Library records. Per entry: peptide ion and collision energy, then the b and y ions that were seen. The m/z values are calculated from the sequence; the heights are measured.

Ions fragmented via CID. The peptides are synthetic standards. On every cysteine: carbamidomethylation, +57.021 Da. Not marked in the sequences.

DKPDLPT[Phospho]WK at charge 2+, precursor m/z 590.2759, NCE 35
```
(244.1292,20) b2+
(333.1921,17) y2+
(341.1819,1) b3+
(362.6751,2) y5++
(420.1886,8) y6++
(424.1835,1) b7++
(456.2089,20) b4+
(468.7150,4) y7++
(514.2061,9) y3+
(532.7625,73) y8++
(569.2930,31) b5+
(611.2589,21) y4+
(666.3457,1) b6+
(724.3430,11) y5+
(839.3699,27) y6+
(847.3597,3) b7+
(936.4227,100) y7+
(1033.4391,6) b8+
```

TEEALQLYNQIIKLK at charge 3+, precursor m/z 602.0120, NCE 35
```
(231.0975,8) b2+
(360.1401,2) b3+
(431.1772,1) b4+
(501.3759,1) y4+
(510.3160,2) y8++
(544.2613,1) b5+
(566.8581,4) y9++
(630.8873,5) y10++
(687.4294,9) y11++
(722.9479,9) y12++
(787.4692,100) y13++
(851.9905,7) y14++
```

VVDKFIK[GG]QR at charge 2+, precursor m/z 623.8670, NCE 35
```
(199.1441,3) b2+
(303.1775,11) y2+
(314.1711,6) b3+
(403.2376,1) y5++
(442.2660,10) b4+
(467.2851,51) y6++
(472.7818,1) b7++
(524.7985,86) y7++
(536.8111,1) b8++
(545.3154,50) y3+
(574.3328,28) y8++
(589.3344,24) b5+
(658.3995,70) y4+
(702.4185,16) b6+
(805.4679,100) y5+
(933.5629,9) y6+
(944.5564,9) b7+
(1048.5898,25) y7+
(1072.6150,7) b8+
```

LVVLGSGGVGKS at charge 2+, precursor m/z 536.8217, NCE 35
```
(213.1598,38) b2+
(234.1448,4) y2+
(291.1663,13) y3+
(296.1585,1) y7++
(312.2282,45) b3+
(381.2112,4) y9++
(390.2347,14) y4+
(425.3122,40) b4+
(430.7455,26) y10++
(447.2562,15) y5+
(480.2797,19) y11++
(482.3337,17) b5+
(484.3004,86) b11++
(504.2776,27) y6+
(569.3657,16) b6+
(591.3097,12) y7+
(626.3872,6) b7+
(648.3311,100) y8+
(683.4086,9) b8+
(761.4152,52) y9+
(782.4771,35) b9+
(839.4985,32) b10+
(860.4836,85) y10+
(959.5520,3) y11+
(967.5935,10) b11+
```

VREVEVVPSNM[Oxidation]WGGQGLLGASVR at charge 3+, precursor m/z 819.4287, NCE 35
```
(274.1874,1) y2+
(361.2194,10) y3+
(385.2194,1) b3+
(432.2565,5) y4+
(484.2878,2) b4+
(489.2780,31) y5+
(507.7882,2) y11++
(600.8278,6) y12++
(602.3621,23) y6+
(613.3304,4) b5+
(628.8188,6) b11++
(674.3455,3) y13++
(712.3988,18) b6+
(715.4461,6) y7+
(721.8585,6) b12++
(731.3670,5) y14++
(750.3692,5) b13++
(772.4676,24) y8+
(774.8830,4) y15++
(778.8799,2) b14++
(811.4672,100) b7+
(823.4094,1) y16++
(842.9092,7) b15++
(871.4200,4) b16++
(872.9436,21) y17++
(900.5261,4) y9+
(922.4778,2) y18++
(927.9620,20) b17++
(957.5476,11) y10+
(984.5040,25) b18++
(986.9991,2) y19++
(995.5520,2) b9+
(1013.0148,3) b19++
(1014.5691,28) y11+
(1048.5333,20) b20++
(1092.0493,4) b21++
(1109.5950,4) b10+
(1141.5835,5) b22++
(1200.6484,10) y12+
(1256.6304,4) b11+
(1442.7097,1) b12+
(1645.8115,1) y16+
```

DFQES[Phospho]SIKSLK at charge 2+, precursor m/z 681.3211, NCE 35
```
(260.1969,4) y2+
(263.1026,3) b2+
(347.2289,23) y3+
(391.1612,4) b3+
(421.7228,1) y7++
(475.3239,10) y4+
(486.2441,5) y8++
(508.2102,2) b8++
(520.2038,6) b4+
(550.2734,7) y9++
(551.7263,11) b9++
(588.4079,12) y5+
(608.2683,3) b10++
(623.8076,100) y10++
(675.4399,2) y6+
(842.4383,12) y7+
(887.3182,3) b7+
(971.4809,6) y8+
(1015.4132,1) b8+
(1099.5394,2) y9+
(1102.4452,3) b9+
(1215.5293,4) b10+
```

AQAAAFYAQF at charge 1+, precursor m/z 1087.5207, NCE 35
```
(413.2143,2) b5+
(528.2453,4) y4+
(560.2827,12) b6+
(675.3137,11) y5+
(723.3461,54) b7+
(746.3508,8) y6+
(794.3832,65) b8+
(817.3879,9) y7+
(888.4250,12) y8+
(922.4418,100) b9+
(1016.4836,1) y9+
```

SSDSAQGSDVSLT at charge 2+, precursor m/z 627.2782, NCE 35
```
(233.1496,5) y2+
(290.0983,3) b3+
(320.1816,15) y3+
(377.1303,6) b4+
(419.2500,8) y4+
(448.1674,23) b5+
(534.2770,36) y5+
(576.2260,100) b6+
(633.2474,2) b7+
(678.3304,98) y7+
(720.2795,36) b8+
(806.3890,37) y8+
(835.3065,13) b9+
(877.4261,7) y9+
(934.3748,50) b10+
(964.4582,3) y10+
(1021.4069,20) b11+
(1134.4910,30) b12+
```

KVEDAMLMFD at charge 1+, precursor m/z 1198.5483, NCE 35
```
(472.2402,8) b4+
(525.2377,2) y4+
(543.2773,4) b5+
(656.2783,5) y5+
(674.3178,14) b6+
(727.3154,2) y6+
(787.4019,40) b7+
(842.3423,5) y7+
(918.4423,86) b8+
(971.3849,2) y8+
(1065.5107,100) b9+
```

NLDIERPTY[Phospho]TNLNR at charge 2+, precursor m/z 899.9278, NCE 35
```
(289.1619,2) y2+
(343.1612,2) b3+
(402.2459,3) y3+
(456.2453,2) b4+
(516.2889,6) y4+
(529.7369,2) y8++
(585.2878,3) b5+
(591.7632,2) b9++
(607.7875,13) y9++
(617.3365,8) y5+
(642.2870,2) b10++
(672.3088,6) y10++
(699.3085,3) b11++
(728.8508,100) y11++
(741.3890,31) b6+
(755.8505,3) b12++
(786.3643,33) y12++
(812.8719,4) b13++
(838.4418,5) b7+
(842.9064,33) y13++
(860.3662,70) y6+
(939.4894,5) b8+
(961.4139,3) y7+
(1058.4667,53) y8+
(1182.5190,5) b9+
(1214.5677,7) y9+
(1283.5668,5) b10+
(1343.6104,2) y10+
(1397.6097,4) b11+
(1456.6945,1) y11+
(1510.6937,6) b12+
(1624.7367,9) b13+
```

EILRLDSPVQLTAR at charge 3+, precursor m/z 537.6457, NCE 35
```
(175.1190,5) y1+
(230.6475,2) y4++
(243.1339,2) b2+
(246.1561,9) y2+
(256.6632,2) b4++
(294.6768,21) y5++
(344.2110,2) y6++
(347.2037,38) y3+
(370.7187,1) b6++
(392.7374,48) y7++
(414.2347,3) b7++
(436.2534,22) y8++
(460.2878,58) y4+
(462.7611,10) b8++
(493.7669,5) y9++
(512.3191,21) b4+
(550.3090,3) y10++
(576.3246,15) b10++
(588.3464,100) y5+
(625.4032,11) b5+
(628.3595,7) y11++
(632.8666,14) b11++
(683.3904,7) b12++
(684.9016,17) y12++
(687.4148,10) y6+
(718.9090,4) b13++
(740.4301,6) b6+
(741.4435,4) y13++
(784.4676,10) y7+
(827.4622,8) b7+
(871.4996,4) y8+
(1023.5833,5) b9+
```

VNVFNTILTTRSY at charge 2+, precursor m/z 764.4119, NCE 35
```
(214.1186,1) b2+
(269.1132,14) y2+
(313.1870,13) b3+
(425.2143,29) y3+
(460.2554,6) b4+
(526.2620,41) y4+
(574.2984,10) b5+
(608.3220,10) y10++
(627.3097,72) y5+
(630.3589,46) b11++
(657.8563,11) y11++
(673.8750,68) b12++
(675.3461,15) b6+
(714.8777,4) y12++
(740.3937,100) y6+
(788.4301,24) b7+
(853.4778,30) y7+
(901.5142,28) b8+
(954.5255,24) y8+
(1002.5618,11) b9+
(1068.5684,34) y9+
(1103.6095,7) b10+
(1215.6368,29) y10+
(1259.7107,42) b11+
(1314.7052,12) y11+
```

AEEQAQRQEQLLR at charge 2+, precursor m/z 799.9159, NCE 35
```
(288.2030,2) y2+
(330.1296,1) b3+
(401.2871,5) y3+
(458.1881,2) b4+
(471.7776,2) y7++
(529.2253,33) b5+
(535.8069,3) y8++
(571.3254,3) y9++
(599.7760,5) b10++
(635.3547,44) y10++
(656.3180,4) b11++
(657.2839,2) b6+
(658.3882,9) y5+
(699.8760,100) y11++
(764.3973,2) y12++
(786.4468,18) y6+
(813.3849,7) b7+
(941.4435,6) b8+
(942.5479,2) y7+
(1070.6066,32) y8+
(1198.5447,8) b10+
(1311.6288,9) b11+
(1424.7129,20) b12+
```